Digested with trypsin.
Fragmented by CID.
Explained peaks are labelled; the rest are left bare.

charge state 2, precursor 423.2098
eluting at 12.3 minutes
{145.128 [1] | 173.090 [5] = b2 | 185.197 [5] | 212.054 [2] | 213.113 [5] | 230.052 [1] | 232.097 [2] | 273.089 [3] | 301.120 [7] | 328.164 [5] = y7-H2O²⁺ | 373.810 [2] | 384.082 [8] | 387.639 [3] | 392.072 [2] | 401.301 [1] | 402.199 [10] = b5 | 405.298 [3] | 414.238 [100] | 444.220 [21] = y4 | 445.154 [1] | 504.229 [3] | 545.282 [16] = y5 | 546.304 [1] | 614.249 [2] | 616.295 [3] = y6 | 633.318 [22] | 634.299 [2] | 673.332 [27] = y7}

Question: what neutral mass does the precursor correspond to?
The calculation (m/z − 1.00728) × 2 returns 844.405 Da.

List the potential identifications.
ATGATPDGR
Estimated confidence: 0.99
Alternatives: nothing close

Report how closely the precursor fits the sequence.
Calculation gives m/z 423.2092, hence an error of +1.4 ppm.

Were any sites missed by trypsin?
Missed cleavages: none.